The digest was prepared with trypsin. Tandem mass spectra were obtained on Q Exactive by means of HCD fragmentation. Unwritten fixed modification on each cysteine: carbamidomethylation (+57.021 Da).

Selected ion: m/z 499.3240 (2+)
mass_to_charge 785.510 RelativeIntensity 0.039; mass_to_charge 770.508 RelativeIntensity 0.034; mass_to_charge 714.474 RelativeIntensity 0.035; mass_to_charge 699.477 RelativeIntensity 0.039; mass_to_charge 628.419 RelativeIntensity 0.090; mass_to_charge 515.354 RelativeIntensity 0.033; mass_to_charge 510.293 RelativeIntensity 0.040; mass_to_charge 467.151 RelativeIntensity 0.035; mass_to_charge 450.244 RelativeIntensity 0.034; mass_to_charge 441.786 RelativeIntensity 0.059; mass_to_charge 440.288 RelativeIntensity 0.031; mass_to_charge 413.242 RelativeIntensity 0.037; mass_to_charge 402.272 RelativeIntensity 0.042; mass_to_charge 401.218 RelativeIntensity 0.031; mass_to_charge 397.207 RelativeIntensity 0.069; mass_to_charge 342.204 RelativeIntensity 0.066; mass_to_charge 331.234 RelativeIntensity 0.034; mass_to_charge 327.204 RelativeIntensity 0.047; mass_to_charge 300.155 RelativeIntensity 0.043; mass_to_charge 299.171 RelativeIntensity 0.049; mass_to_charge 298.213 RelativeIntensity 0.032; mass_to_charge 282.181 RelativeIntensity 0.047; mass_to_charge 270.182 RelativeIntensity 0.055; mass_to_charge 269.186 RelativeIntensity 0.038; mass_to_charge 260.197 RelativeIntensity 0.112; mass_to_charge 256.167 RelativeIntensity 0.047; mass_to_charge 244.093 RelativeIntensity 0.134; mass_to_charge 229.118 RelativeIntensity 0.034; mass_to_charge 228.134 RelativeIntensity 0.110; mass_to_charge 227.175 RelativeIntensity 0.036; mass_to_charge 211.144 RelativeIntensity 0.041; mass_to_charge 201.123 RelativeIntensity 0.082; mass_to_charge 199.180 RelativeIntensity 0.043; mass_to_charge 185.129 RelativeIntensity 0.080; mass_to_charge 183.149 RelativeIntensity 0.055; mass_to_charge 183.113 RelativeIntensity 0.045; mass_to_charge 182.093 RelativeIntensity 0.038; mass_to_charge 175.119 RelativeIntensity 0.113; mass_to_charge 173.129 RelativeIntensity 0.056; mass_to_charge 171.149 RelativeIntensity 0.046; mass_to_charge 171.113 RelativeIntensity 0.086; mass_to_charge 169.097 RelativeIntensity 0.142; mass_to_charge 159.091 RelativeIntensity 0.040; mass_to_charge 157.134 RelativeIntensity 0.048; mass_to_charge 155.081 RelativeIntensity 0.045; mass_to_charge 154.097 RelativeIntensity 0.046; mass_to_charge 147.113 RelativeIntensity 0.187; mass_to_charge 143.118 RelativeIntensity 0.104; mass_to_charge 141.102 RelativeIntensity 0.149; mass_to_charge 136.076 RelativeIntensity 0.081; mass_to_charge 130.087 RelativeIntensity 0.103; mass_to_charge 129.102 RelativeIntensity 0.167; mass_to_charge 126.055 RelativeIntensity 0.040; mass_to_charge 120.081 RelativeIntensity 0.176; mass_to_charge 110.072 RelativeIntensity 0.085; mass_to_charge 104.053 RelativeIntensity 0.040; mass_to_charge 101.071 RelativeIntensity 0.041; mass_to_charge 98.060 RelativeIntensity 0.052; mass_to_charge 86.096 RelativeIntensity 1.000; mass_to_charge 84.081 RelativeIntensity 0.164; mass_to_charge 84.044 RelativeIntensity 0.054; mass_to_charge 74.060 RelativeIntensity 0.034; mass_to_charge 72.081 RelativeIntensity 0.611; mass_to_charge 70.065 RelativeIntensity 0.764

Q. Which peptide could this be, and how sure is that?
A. {"AGVAALLAALK": "99%"}

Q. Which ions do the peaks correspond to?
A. 147.113 is y_1 | 260.197 is y_2 | 331.234 is y_3 | 402.272 is y_4 | 515.354 is y_5 | 699.477 is y_7 | 770.508 is y_8 | 228.134 is b_3 | 299.171 is b_4 | 129.102 is y_1-H2O | 130.087 is y_1-NH3 | 101.071 is a_2 | 256.167 is int(AAL) | 298.213 is int(ALL) | 72.081 is immonium V | 84.081 is immonium K-NH3 | 86.096 is immonium L/I

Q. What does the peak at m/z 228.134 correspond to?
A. m/z 228.134 = b_3; the first 3 residues (AGV), charge 1+.

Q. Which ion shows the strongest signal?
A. m/z 86.096 = immonium L/I; the immonium ion of leucine or isoleucine.